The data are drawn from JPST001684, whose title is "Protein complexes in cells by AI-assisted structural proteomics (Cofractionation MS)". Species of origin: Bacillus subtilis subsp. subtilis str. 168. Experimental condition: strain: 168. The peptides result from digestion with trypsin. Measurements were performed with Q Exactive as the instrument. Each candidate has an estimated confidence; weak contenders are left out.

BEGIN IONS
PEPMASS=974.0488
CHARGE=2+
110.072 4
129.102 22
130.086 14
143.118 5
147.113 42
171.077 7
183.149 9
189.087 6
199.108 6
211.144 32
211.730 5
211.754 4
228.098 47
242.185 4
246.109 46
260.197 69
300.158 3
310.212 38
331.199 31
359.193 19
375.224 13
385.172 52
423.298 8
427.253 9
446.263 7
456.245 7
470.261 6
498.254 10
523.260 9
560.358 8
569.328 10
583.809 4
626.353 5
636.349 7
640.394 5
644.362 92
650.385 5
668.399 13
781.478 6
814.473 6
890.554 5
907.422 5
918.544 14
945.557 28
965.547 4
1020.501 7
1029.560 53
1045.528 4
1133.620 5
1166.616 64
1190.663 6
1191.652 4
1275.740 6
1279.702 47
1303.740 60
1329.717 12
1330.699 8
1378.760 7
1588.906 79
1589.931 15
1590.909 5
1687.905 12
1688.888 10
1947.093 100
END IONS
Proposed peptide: STGLPLVLHGGTGIPTADIK
Confidence: 99%
Monoisotopic mass: 1946.0837 Da; Precursor error: -0.3 ppm; Cleavages seen: 15 of 19; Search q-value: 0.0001; Source protein: Probable fructose-bisphosphate aldolase (fbaA, P13243); Precursor neutral mass: 1946.083 Da; Order taken from the database: S1-T2, G10-T12, P15-T16
Marked peaks: 147.113 y1, 260.197 y2, 375.224 y3, 446.263 y4, 644.362 y6, 814.473 y8, 1029.560 y11, 1166.616 y12, 583.809 y12^2, 1279.702 y13, 1378.760 y14, 1588.906 y16, 189.087 b2, 246.109 b3, 359.193 b4, 456.245 b5, 569.328 b6, 668.399 b7, 781.478 b8, 918.544 b9, 1190.663 b13, 1303.740 b14, 1687.905 b18, 129.102 y1-H2O, 130.086 y1-NH3, 242.185 y2-H2O, 626.353 y6-H2O, 171.077 b2-H2O, 228.098 b3-H2O, 650.385 b7-H2O, 331.199 a4, 1275.740 a14, 1947.093 parent, 183.149 int LP-CO, 199.108 int PT, 211.144 int LP, 300.158 int ADI, 310.212 int PLV, 385.172 int PTAD, 423.298 int LPLV, 498.254 int PTADI, 560.358 int PLVLH, 110.072 immonium H